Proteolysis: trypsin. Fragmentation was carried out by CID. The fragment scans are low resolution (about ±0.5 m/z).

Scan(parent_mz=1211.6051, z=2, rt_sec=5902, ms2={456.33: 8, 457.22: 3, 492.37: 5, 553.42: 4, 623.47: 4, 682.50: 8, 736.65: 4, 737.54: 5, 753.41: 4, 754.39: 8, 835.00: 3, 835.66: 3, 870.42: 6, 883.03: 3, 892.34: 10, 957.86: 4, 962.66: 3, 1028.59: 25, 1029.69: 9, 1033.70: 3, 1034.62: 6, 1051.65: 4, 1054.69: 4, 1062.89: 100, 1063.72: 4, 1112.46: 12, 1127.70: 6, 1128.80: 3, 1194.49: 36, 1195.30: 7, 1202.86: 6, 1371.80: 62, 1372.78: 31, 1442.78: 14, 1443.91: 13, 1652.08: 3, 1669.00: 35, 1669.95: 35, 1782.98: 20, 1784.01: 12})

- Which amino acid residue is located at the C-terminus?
  That is arginine (R).

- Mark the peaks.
  y5 at 553.42; y6 +E at 682.50; y8 +GM at 870.42; y10 +GT at 1028.59; y11 +V at 1127.70; y13 +PF at 1371.80; y14 +A at 1442.78; y16 +PE at 1669.00; y16²⁺ at 835.00; y17 +N at 1782.98; y17²⁺ at 892.34; y20²⁺ +PLM at 1062.89; y21²⁺ +V at 1112.46; b7 at 754.39; b10 +PEA at 1051.65; y17-H2O²⁺ at 883.03; b5-NH3 at 492.37; b6-NH3 at 623.47; b7-NH3 at 737.54; b9-H2O at 962.66; b10-H2O at 1033.70; b10-NH3 at 1034.62; prec-H2O²⁺ at 1202.86; y10 M+1 at 1029.69; y11 M+1 at 1128.80; y13 M+1 at 1372.78; y14 M+1 at 1443.91; y16 M+1 at 1669.95; y17 M+1 at 1784.01

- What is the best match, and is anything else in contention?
  QAVPLMNPEAPFVGTGMEHVAAR
ID confidence: 99%

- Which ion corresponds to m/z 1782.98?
  m/z 1782.98 is due to y17, that is, the last 17 residues (NPEAPFVGTGMEHVAAR), charge 1+.

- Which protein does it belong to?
  DNA-directed RNA polymerase subunit beta (rpoB, A6QEJ4), residues 645 to 667.

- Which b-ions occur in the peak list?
  b7 and b10.

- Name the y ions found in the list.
  y5, y6, y8, y10, y11, y13, y14, y16, y17, y20 and y21.